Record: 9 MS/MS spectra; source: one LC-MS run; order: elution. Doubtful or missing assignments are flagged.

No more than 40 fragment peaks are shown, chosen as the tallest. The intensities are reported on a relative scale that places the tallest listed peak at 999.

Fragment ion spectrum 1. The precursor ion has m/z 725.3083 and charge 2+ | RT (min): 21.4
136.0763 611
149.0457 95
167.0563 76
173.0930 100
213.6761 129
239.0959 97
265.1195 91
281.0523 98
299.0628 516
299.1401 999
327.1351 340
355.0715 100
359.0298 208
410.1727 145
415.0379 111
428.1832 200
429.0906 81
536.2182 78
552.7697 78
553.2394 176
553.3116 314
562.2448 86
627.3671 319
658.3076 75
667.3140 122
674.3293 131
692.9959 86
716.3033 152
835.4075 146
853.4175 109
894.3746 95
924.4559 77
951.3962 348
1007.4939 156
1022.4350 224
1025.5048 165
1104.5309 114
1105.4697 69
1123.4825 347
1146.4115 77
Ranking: {"YYTAGSSS[Phospho]PTHAK": "65%", "YYTAGSS[Phospho]SPTHAK": "10%", "YYTAGS[Phospho]SSPTHAK": "10%"}
Same sequence; the site is what is uncertain.
Species: Homo sapiens
Explained peaks (top candidate):
553.3116: y5
894.3746: y8
951.3962: y9
1022.4350: y10
1123.4825: y11
562.2448: y11^2
327.1351: b2
428.1832: b3
853.4175: y9-H3PO4
924.4559: y10-H3PO4
1025.5048: y11-H3PO4
1105.4697: y11-H2O
553.2394: y11-H2O^2
410.1727: b3-H2O
299.1401: a2
716.3033: precursor-H2O^2
173.0930: int TA
265.1195: int YT
136.0763: immonium Y

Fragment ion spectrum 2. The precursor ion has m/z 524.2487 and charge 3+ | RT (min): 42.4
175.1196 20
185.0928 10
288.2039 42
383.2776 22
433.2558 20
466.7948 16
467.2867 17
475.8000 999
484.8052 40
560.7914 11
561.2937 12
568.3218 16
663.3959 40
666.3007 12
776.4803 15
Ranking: no reliable match

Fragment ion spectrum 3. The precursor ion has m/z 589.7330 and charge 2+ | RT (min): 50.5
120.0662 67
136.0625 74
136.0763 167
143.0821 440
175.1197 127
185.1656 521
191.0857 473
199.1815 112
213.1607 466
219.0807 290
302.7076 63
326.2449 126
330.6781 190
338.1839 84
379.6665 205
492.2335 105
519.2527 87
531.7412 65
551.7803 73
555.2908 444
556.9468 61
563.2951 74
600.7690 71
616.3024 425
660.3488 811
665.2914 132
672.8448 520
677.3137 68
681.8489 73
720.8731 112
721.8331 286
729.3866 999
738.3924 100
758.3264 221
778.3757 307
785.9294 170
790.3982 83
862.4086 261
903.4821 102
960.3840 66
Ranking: {"SMSDPGVS[Phospho]YR": "99%"}
PTMs: phosphorylation on S8
Matched intensity: 33%
Peptide ends: one end was not made by the enzyme
Explained peaks:
175.1197: y1
338.1839: y2
758.3264: y6
379.6665: y6^2
960.3840: y8
219.0807: b2
563.2951: y5-H3PO4
660.3488: y6-H3PO4
330.6781: y6-H3PO4^2
862.4086: y8-H3PO4
191.0857: a2
136.0763: immonium Y

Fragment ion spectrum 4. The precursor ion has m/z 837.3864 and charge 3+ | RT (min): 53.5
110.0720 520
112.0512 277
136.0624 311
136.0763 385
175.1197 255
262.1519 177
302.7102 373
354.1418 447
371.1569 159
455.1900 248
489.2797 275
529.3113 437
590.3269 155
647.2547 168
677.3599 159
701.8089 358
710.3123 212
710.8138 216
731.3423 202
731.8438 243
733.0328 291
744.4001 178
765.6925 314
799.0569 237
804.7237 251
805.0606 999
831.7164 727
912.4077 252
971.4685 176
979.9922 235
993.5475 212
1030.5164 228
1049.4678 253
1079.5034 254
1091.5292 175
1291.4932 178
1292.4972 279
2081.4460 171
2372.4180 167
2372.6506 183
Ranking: {"SEHTN[Deamidated]GTALHPDAS[Phospho]PAVAGSPAVSR": "90%"}
PTMs: deamidation on N5 and phosphorylation on S14
Matched intensity: 39%
Species: Homo sapiens
Explained peaks:
175.1197: y1
262.1519: y2
529.3113: y5
744.4001: y8
731.3423: y15^2
354.1418: b3
455.1900: b4
912.4077: b9
1049.4678: b10
993.5475: y11-H2O
804.7237: precursor-H3PO4^3
831.7164: precursor-NH3^3
110.0720: immonium H
731.8438: y15^2 iso1

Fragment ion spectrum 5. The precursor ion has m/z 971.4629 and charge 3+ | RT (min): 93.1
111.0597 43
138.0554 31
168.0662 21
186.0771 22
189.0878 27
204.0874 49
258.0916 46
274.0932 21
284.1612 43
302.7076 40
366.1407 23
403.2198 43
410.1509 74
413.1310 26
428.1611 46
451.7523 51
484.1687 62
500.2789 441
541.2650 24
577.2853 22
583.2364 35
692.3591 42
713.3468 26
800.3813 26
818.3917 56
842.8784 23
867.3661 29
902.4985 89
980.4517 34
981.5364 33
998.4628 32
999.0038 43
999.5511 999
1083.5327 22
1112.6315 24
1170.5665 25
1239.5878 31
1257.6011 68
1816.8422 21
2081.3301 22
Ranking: {"STLTSSTAS[Phospho]PPASSPC[Carbamidomethyl]STLPPISTNATAK": "75%", "STLTSST[Phospho]ASPPASSPC[Carbamidomethyl]STLPPISTNATAK": "10%"}
Same sequence; the site is what is uncertain.
Species: Homo sapiens
Explained peaks (top candidate):
692.3591: y7
902.4985: y9
451.7523: y9^2
999.5511: y10
500.2789: y10^2
1112.6315: y11
999.0038: y20^2
189.0878: b2
403.2198: b4
577.2853: b6
981.5364: y10-H2O
284.1612: b3-H2O
818.3917: b9-H3PO4
1083.5327: b12-H3PO4
1170.5665: b13-H3PO4
1257.6011: b14-H3PO4
258.0916: int PC[Carbamidomethyl]

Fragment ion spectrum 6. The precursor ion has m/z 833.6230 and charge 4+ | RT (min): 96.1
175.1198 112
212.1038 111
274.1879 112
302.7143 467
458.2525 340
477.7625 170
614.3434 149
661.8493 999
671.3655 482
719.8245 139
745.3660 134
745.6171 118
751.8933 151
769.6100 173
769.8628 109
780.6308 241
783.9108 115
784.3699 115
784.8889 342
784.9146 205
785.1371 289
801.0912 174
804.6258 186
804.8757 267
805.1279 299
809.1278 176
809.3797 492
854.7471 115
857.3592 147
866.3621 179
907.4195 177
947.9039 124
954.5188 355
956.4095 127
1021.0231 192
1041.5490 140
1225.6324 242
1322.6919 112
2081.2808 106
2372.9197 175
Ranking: {"GTPVHT[Phospho]PKES[Phospho]PAGTPNPT[Phospho]PPSSPSVGGVPWR": "10%", "GT[Phospho]PVHTPKES[Phospho]PAGTPNPT[Phospho]PPSSPSVGGVPWR": "10%", "GTPVHTPKES[Phospho]PAGT[Phospho]PNPT[Phospho]PPSSPSVGGVPWR": "10%", "GTPVHT[Phospho]PKES[Phospho]PAGT[Phospho]PNPTPPSSPSVGGVPWR": "10%"}
Same sequence; the site is what is uncertain.
Explained peaks (top candidate):
175.1198: y1
458.2525: y3
614.3434: y5
671.3655: y6
954.5188: y9
477.7625: y9^2
1041.5490: y10
1225.6324: y12
1322.6919: y13
661.8493: y13^2
866.3621: b16^2
751.8933: y15-H3PO4^2
857.3592: b16-H2O^2
956.4095: b18-H3PO4^2
809.1278: precursor-H3PO4^4
212.1038: int PN
809.3797: precursor-H3PO4^4 iso1

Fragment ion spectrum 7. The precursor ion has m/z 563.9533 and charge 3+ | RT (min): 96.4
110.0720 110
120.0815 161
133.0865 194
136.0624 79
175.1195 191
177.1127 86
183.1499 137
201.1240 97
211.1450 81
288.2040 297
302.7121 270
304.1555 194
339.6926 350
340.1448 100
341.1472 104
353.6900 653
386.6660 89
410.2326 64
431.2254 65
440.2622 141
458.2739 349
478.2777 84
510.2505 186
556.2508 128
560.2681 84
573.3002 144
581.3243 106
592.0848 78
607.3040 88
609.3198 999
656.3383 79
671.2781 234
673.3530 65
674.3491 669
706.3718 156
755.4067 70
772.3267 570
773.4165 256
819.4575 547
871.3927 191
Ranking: {"MAHLGVPIVTDST[Phospho]LR": "55%", "MAHLGVPIVTDS[Phospho]TLR": "40%"}
Same sequence; the site is what is uncertain.
Species: Homo sapiens
Explained peaks (top candidate):
175.1195: y1
288.2040: y2
556.2508: y4
671.2781: y5
772.3267: y6
386.6660: y6^2
871.3927: y7
340.1448: b3
510.2505: b5
609.3198: b6
706.3718: b7
353.6900: b7^2
819.4575: b8
410.2326: b8^2
458.2739: y4-H3PO4
573.3002: y5-H3PO4
674.3491: y6-H3PO4
773.4165: y7-H3PO4
581.3243: a6
183.1499: int PI-CO
201.1240: int VT
211.1450: int PI
110.0720: immonium H

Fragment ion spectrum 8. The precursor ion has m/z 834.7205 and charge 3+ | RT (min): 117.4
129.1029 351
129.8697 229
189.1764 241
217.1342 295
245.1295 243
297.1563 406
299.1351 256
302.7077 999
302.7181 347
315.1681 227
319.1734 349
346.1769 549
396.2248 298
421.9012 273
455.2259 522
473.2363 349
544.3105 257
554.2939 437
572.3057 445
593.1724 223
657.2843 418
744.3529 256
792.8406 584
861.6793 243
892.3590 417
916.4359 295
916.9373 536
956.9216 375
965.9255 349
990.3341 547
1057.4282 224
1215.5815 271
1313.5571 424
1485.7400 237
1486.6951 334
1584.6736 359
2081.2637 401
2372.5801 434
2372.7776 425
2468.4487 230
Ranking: {"GVSASAVPFTPSSPLLSC[Carbamidomethyl]S[Phospho]QEGSR via the M+1 peak": "70%", "GVSASAVPFTPSSPLLS[Phospho]C[Carbamidomethyl]SQEGSR via the M+1 peak": "15%"}
Same sequence; the site is what is uncertain.
Species: Homo sapiens
Explained peaks (top candidate):
319.1734: y3
990.3341: y8
1313.5571: y11
657.2843: y11^2
1584.6736: y14
792.8406: y14^2
315.1681: b4
473.2363: b6
572.3057: b7
892.3590: y8-H3PO4
1215.5815: y11-H3PO4
1486.6951: y14-H3PO4
916.4359: y17-H3PO4^2
956.9216: y17-NH3^2
297.1563: b4-H2O
455.2259: b6-H2O
554.2939: b7-H2O
129.1029: a2
544.3105: a7
217.1342: int PF-CO
245.1295: int PF
346.1769: int PFT
916.9373: y17-H3PO4^2 iso1

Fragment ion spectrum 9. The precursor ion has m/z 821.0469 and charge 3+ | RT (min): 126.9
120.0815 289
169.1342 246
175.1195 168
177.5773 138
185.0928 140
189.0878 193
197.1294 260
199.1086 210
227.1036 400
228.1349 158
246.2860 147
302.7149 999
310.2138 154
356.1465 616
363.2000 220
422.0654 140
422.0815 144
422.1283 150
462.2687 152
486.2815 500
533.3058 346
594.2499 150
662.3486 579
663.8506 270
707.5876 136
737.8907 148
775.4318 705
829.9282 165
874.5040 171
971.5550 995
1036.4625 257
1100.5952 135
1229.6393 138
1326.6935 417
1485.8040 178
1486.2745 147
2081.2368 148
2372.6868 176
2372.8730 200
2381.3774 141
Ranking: {"STSSSSVS[Phospho]PSFPEEPVLEAVSTR via the M+1 peak": "45%", "STSSS[Phospho]SVSPSFPEEPVLEAVSTR via the M+1 peak": "10%", "STSSSS[Phospho]VSPSFPEEPVLEAVSTR via the M+1 peak": "10%", "STS[Phospho]SSSVSPSFPEEPVLEAVSTR via the M+1 peak": "10%"}
Same sequence; the site is what is uncertain.
Explained peaks (top candidate):
175.1195: y1
363.2000: y3
462.2687: y4
533.3058: y5
662.3486: y6
775.4318: y7
874.5040: y8
971.5550: y9
486.2815: y9^2
1100.5952: y10
1229.6393: y11
1326.6935: y12
663.8506: y12^2
189.0878: b2
1036.4625: b11-H3PO4
169.1342: int PV-CO
185.0928: int PS
197.1294: int PV
199.1086: int PE-CO
227.1036: int PE
310.2138: int PVL
356.1465: int PEE
120.0815: immonium F

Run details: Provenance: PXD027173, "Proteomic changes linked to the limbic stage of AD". This sample is of Homo sapiens origin. Experimental condition: material: brain tissue, perirhinal cortex; clinical group: Alzheimer's disease (Braak stage III-IV); extract: Fe(III)-IMAC phosphopeptide enrichment. The digest was prepared with trypsin. The instrument was Q Exactive HF, and the fragmentation method was HCD.